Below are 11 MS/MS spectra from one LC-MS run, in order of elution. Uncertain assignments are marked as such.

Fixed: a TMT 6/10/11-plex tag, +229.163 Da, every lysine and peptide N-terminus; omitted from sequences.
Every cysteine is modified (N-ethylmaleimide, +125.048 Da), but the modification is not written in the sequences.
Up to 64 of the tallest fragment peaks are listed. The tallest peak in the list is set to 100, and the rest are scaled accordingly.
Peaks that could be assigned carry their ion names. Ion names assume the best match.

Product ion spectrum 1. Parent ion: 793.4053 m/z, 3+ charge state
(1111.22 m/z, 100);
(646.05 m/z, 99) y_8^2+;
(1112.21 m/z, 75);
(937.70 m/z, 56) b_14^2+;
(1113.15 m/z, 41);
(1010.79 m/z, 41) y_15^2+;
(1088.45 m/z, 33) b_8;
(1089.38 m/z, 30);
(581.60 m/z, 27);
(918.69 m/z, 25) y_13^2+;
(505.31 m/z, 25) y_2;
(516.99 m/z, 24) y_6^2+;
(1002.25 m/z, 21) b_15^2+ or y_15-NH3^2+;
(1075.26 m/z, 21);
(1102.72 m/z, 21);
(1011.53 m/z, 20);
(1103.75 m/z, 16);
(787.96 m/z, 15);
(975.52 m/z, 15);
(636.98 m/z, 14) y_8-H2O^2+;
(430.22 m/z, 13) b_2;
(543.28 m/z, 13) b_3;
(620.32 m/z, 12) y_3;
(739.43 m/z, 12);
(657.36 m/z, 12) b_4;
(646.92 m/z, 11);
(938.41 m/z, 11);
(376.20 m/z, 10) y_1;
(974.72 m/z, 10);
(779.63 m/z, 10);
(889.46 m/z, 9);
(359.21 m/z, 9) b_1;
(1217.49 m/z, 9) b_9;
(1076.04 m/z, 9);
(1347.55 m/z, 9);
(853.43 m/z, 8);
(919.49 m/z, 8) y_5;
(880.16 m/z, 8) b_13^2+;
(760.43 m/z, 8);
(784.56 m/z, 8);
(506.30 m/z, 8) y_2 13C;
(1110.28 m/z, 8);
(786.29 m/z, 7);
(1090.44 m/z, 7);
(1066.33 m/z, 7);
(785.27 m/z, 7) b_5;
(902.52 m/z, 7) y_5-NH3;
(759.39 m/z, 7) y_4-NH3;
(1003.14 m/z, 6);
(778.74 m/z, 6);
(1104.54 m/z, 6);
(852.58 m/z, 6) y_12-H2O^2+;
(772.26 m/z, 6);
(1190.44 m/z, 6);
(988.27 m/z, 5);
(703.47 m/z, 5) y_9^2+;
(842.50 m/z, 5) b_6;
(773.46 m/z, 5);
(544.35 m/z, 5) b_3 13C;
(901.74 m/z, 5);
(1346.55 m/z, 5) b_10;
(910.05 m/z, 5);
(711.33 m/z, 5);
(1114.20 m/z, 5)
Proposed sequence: EAINQGMDEELE[Methyl]RDEK
Probability correct: 0.50
Could also be: EAINQGMDEELER[Methyl]DEK (confidence 0.35)
Localization is not certain.

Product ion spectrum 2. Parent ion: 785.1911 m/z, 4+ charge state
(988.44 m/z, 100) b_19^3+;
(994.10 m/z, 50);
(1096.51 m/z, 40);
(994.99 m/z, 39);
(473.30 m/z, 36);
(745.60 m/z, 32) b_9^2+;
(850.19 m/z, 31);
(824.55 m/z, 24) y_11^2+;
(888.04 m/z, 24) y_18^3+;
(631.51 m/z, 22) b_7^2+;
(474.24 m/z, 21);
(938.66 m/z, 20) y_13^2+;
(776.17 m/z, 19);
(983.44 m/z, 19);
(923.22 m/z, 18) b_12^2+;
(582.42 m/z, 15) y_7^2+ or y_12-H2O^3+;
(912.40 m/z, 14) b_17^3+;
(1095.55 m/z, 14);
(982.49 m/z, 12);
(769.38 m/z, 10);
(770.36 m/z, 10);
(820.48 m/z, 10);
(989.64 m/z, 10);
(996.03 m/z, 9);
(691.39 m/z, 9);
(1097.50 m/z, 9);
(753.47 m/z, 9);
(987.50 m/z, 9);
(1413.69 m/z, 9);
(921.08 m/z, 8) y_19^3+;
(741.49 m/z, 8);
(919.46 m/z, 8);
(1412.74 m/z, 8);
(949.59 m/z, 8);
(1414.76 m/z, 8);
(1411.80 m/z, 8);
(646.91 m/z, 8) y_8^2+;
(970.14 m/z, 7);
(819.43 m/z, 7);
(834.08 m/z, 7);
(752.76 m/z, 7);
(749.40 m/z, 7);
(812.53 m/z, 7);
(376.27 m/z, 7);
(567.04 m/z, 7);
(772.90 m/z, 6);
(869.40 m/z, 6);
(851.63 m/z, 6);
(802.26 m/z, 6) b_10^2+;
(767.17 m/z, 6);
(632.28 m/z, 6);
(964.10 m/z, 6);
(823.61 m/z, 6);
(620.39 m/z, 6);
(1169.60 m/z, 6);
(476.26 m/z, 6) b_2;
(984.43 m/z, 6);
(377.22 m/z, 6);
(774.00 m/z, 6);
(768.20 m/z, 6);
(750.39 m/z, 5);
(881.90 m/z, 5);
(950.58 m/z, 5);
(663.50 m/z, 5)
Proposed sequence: FVPEKSDIDLLEEHKHELDR at M+1
Probability correct: 0.99

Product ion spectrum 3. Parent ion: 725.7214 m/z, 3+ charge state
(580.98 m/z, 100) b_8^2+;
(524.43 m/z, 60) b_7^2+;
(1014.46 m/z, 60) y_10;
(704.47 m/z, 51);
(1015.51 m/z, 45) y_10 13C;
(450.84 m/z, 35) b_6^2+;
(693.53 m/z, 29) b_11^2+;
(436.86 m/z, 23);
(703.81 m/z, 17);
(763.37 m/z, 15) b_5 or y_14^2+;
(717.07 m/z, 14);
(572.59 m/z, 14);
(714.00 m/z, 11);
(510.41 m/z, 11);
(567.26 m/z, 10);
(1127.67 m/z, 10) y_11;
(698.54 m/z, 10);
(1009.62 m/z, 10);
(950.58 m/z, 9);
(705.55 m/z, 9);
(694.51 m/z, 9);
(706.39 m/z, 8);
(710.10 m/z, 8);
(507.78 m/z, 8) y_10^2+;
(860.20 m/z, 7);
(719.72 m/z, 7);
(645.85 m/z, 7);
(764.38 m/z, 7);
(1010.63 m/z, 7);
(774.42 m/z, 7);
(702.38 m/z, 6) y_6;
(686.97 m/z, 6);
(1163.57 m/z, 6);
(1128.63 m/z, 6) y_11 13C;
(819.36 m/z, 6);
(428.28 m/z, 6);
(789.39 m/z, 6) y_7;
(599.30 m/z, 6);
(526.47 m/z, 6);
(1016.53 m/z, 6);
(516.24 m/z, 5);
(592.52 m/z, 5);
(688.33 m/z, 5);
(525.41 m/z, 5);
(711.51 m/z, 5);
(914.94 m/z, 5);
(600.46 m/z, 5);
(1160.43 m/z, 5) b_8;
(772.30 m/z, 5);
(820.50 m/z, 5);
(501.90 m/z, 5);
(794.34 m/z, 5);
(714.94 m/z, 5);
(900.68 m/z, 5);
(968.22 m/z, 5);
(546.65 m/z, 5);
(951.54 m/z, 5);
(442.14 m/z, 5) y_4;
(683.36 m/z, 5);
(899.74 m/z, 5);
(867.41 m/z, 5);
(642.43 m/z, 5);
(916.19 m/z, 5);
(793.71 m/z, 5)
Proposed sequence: TFGNNHFLPGASLM[Oxidation]GPLR at M+1
Probability correct: 0.95

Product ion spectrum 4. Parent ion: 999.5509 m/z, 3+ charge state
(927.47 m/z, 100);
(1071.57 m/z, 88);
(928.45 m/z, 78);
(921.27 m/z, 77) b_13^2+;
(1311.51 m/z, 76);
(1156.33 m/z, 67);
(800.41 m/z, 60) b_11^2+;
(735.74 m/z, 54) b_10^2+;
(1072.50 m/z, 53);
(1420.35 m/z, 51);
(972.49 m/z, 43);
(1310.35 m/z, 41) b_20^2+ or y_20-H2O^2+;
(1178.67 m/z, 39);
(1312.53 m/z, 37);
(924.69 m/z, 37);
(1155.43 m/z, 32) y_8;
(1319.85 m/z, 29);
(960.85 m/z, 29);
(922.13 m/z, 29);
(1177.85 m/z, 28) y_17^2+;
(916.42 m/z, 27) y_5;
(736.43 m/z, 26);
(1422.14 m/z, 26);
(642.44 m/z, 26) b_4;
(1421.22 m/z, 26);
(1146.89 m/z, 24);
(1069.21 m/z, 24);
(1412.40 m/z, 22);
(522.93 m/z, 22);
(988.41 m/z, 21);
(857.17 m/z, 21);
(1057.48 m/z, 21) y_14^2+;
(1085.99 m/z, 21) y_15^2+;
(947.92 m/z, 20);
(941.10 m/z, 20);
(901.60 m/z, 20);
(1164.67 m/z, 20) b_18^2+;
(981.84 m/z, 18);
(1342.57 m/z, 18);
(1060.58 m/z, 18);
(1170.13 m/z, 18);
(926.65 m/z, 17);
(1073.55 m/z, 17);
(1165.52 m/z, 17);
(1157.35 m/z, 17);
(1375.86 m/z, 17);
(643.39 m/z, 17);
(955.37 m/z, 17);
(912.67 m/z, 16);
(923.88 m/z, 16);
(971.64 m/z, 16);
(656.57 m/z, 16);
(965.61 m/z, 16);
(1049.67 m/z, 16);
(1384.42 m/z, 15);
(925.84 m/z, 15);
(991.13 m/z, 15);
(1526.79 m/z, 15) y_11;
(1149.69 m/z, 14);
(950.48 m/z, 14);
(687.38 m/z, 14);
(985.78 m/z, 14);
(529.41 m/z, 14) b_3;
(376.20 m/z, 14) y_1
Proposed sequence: ELGLPSGKNDEIEPAAFTYEK at M+1
Probability correct: 0.80
Could also be: ELGLPSGKN[Deamidated]DEIEPAAFTYEK (confidence 0.20)
The extra dalton could be deamidation or an isotope peak.

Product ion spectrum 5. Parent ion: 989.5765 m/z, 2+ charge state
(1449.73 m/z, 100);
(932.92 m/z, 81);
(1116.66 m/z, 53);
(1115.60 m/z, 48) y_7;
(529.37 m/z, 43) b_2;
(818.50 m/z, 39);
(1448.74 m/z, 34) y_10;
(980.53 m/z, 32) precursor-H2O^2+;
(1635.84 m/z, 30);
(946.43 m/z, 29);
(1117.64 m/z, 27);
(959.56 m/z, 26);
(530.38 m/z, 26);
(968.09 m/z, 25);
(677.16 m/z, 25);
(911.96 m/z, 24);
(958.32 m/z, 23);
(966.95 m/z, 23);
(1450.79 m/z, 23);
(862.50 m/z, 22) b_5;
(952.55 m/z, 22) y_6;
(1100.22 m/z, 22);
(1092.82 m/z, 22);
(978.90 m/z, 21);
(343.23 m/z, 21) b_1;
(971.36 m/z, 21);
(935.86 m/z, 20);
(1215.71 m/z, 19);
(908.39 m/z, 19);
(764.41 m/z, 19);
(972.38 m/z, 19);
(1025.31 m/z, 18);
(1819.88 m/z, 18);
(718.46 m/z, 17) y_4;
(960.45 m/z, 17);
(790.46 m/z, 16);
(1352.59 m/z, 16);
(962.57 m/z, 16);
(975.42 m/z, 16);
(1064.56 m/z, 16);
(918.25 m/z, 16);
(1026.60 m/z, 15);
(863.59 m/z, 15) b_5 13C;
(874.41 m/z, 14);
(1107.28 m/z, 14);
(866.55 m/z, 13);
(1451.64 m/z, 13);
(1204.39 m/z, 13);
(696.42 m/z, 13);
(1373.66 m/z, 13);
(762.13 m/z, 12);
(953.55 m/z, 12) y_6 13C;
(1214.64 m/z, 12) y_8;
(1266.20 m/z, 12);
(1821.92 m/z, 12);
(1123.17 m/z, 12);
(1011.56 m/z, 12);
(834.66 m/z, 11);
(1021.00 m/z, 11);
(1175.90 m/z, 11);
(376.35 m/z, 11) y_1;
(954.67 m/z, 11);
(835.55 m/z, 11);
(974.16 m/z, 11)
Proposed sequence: IWPHVYSFLQTK at M+1
Probability correct: 0.80
Could also be: IWPHVYSFLQ[Deamidated]TK (confidence 0.20)
The extra dalton could be deamidation or an isotope peak.

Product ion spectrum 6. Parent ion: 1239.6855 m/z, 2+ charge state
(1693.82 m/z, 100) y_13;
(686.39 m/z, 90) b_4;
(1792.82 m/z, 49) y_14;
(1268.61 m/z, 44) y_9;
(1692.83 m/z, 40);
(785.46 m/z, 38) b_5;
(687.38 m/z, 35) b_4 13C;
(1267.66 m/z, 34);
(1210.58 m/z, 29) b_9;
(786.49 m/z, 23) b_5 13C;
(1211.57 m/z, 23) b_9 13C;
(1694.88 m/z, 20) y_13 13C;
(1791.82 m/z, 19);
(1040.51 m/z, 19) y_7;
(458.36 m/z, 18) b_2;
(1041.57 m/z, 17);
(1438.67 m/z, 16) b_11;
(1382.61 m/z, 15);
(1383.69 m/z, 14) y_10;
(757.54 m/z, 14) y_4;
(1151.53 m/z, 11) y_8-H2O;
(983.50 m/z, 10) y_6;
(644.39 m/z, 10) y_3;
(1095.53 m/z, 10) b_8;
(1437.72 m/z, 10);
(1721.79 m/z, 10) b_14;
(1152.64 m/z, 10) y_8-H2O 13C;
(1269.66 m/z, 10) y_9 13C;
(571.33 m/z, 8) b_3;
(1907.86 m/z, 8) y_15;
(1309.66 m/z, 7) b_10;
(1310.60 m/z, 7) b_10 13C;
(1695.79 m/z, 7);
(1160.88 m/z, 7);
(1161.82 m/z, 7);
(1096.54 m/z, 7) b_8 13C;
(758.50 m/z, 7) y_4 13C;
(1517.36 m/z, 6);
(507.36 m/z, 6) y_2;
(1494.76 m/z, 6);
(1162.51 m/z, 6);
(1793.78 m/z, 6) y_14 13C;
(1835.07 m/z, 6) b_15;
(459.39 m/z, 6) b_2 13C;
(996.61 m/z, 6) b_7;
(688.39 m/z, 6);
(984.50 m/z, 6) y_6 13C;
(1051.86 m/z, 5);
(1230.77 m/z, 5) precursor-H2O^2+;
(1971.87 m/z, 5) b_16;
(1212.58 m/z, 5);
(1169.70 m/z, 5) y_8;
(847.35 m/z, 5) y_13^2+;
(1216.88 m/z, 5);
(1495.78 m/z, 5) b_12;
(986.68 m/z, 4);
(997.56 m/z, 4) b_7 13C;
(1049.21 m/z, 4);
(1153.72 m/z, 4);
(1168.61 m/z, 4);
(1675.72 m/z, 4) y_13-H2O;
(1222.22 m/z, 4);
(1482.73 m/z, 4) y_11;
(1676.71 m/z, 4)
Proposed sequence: LDIDVPNVDVQ[Deamidated]GPELHMK
Probability correct: 0.45
Could also be: LDIDVPNVDVQGPELHMK at M+1 (confidence 0.35); LDIDVPN[Deamidated]VDVQGPELHMK (confidence 0.10)
The extra dalton could be deamidation or an isotope peak.

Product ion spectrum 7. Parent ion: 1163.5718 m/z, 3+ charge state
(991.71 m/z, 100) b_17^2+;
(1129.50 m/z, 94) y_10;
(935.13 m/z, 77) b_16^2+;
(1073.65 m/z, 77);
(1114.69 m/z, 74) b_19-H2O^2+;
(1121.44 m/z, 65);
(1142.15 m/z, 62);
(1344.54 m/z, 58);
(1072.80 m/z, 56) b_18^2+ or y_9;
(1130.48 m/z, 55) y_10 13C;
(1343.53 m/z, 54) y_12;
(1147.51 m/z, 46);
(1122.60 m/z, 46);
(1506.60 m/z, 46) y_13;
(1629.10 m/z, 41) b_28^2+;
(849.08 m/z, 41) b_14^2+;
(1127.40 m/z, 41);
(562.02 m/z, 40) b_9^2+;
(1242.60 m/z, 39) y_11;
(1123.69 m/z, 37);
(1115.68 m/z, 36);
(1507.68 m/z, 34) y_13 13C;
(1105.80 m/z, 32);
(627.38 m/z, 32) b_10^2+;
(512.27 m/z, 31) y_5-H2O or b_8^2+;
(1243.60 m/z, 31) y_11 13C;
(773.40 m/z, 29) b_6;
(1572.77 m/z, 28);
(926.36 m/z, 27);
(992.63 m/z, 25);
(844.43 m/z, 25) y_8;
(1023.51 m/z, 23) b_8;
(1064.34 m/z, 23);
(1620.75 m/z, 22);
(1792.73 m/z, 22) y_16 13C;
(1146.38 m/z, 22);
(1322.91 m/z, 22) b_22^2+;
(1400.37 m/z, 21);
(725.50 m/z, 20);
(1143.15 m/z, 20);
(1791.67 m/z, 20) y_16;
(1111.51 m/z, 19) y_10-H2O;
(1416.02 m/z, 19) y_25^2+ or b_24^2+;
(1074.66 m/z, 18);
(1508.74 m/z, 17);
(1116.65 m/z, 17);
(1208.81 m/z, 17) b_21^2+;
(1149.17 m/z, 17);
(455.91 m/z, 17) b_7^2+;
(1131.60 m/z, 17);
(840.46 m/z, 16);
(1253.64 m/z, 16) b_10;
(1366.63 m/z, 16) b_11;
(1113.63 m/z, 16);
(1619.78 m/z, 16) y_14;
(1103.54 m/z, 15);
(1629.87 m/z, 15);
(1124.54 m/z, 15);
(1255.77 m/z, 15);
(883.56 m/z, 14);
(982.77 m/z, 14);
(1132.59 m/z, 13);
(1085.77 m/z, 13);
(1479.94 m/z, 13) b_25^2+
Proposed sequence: VASGNDHLVMLTNDGDLYTLGCGEQGQLGR at M+1
Probability correct: 0.95

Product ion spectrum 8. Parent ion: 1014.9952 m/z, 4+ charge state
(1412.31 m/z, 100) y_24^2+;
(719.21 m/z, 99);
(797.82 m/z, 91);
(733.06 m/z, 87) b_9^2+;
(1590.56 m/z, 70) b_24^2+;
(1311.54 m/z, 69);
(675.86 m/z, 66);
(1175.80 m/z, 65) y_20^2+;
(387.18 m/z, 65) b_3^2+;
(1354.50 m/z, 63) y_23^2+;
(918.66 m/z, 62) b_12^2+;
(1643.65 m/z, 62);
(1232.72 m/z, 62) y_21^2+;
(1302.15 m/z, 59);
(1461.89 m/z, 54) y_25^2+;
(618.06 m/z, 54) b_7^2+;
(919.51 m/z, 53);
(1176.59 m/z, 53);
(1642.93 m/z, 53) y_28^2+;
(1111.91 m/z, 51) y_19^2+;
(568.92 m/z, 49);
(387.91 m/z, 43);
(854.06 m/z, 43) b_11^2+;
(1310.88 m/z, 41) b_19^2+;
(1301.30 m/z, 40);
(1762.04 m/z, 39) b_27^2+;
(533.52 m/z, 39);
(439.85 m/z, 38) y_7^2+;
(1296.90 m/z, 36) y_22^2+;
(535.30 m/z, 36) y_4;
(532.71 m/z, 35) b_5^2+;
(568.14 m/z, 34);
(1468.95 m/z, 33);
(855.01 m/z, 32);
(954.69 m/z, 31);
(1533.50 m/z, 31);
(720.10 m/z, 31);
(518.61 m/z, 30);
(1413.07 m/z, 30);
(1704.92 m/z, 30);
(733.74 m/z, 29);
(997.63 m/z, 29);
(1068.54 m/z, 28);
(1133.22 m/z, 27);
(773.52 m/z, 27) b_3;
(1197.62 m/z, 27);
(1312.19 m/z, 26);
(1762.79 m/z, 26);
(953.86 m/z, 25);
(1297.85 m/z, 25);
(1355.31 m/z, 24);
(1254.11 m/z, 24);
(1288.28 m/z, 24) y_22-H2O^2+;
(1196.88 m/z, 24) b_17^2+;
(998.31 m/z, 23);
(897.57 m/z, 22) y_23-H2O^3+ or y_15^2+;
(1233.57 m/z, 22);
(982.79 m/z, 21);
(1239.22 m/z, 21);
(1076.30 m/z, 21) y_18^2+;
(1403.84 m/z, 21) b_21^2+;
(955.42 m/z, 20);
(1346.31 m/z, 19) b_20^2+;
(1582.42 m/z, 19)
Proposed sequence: KADYQAVDDEIEANIEEIDAN[Deamidated]EEDIDDGFRR
Probability correct: 0.60
Could also be: KADYQAVDDEIEAN[Deamidated]IEEIDANEEDIDDGFRR (confidence 0.25); KADYQAVDDEIEANIEEIDANEEDIDDGFRR at M+1 (confidence 0.05)

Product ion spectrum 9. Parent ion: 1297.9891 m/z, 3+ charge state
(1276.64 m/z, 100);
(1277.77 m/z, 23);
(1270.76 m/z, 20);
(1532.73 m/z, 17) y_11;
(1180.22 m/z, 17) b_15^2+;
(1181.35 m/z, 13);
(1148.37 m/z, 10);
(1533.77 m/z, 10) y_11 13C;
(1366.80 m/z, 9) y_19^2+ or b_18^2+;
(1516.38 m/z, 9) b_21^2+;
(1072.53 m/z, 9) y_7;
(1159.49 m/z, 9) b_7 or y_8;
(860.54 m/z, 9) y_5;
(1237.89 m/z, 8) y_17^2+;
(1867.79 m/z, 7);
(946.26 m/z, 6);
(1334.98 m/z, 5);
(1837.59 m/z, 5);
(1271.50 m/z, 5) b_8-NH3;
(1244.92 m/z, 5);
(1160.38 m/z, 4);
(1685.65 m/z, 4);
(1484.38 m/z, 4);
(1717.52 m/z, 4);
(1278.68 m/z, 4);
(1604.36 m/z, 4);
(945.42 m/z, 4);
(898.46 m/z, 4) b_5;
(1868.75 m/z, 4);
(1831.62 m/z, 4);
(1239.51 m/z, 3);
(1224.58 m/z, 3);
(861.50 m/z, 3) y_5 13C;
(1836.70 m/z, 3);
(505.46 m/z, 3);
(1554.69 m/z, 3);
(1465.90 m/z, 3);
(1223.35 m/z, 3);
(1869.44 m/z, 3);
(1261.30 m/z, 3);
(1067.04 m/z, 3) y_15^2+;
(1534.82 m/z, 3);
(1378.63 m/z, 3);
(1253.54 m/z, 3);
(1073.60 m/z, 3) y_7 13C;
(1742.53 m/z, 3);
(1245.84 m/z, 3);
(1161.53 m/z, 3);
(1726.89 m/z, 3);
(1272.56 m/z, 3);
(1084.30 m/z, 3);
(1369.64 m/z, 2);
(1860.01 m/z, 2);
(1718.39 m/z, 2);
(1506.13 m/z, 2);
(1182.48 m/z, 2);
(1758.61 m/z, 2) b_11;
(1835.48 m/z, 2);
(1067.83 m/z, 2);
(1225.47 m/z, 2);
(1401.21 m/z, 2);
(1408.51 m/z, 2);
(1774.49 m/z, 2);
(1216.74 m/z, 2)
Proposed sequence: DIYYNNM[Oxidation]EEICGGEKPYLSPDILEEK at M+1
Probability correct: 0.95

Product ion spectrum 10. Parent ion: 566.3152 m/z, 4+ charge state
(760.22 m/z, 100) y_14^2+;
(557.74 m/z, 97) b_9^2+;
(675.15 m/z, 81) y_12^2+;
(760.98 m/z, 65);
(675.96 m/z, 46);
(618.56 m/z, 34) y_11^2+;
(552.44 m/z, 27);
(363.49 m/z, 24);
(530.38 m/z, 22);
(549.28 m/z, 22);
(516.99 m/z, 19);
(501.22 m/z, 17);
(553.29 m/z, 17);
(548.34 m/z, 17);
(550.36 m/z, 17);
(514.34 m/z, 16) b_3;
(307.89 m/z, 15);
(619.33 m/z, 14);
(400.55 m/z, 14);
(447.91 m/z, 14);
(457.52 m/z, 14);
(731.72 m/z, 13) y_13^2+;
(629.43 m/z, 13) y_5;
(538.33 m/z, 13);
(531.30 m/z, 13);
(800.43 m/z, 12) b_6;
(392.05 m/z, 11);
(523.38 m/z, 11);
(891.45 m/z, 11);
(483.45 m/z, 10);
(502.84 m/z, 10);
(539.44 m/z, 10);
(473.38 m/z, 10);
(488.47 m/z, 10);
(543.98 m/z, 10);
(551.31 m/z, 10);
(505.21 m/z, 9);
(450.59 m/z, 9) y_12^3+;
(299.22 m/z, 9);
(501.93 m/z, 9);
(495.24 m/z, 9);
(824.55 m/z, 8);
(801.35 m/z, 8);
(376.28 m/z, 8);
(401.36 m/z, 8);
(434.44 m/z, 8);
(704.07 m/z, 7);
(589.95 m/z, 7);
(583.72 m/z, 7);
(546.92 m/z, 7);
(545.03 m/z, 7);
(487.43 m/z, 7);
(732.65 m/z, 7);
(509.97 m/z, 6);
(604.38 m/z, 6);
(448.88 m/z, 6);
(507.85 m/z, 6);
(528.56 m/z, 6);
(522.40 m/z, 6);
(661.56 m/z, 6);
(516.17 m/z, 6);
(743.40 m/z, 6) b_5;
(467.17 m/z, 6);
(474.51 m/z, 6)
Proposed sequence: LGNTQGIISAFSTIMSVHR at M+1
Probability correct: 0.60
Could also be: anything else (confidence 0.40)

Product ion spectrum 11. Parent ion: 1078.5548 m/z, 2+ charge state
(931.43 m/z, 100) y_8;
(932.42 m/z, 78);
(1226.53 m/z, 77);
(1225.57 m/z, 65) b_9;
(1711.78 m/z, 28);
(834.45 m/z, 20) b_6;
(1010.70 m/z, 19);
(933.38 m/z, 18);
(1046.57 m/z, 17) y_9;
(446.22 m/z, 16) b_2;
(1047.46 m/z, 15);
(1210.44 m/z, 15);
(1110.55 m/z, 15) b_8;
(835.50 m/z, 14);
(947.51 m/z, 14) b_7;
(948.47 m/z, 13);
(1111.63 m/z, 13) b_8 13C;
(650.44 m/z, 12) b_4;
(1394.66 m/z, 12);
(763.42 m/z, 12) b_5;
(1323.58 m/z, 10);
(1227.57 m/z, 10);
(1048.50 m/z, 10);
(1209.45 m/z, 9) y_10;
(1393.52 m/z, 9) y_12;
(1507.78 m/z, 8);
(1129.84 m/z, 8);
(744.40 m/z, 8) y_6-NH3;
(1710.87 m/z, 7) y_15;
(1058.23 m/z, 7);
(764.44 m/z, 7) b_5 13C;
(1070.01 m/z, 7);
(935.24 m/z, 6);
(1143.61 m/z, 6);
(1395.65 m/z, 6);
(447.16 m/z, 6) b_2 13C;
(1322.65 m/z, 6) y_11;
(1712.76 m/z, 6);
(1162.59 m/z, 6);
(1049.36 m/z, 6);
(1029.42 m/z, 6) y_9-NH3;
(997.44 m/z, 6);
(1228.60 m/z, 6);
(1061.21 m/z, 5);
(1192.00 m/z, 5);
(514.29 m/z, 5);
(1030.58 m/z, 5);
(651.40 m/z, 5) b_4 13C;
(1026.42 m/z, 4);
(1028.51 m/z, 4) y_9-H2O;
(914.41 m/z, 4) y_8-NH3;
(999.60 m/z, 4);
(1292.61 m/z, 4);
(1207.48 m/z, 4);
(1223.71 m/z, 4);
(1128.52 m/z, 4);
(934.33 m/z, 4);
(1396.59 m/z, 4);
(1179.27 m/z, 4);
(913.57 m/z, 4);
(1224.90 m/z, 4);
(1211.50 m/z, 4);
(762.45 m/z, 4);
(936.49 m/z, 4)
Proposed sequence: TDGFLALYN[Deamidated]GLSASLCR
Probability correct: 0.98

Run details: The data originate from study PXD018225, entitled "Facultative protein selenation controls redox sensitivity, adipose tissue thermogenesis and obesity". The sample was taken from Mus musculus. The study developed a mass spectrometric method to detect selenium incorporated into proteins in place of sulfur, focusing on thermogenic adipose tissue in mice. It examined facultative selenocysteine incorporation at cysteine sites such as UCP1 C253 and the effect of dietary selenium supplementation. Protease used: trypsin. The instrument in this experiment was LTQ Orbitrap Velos; ions were fragmented by CID. Expect fragment mass errors of up to 0.5 m/z.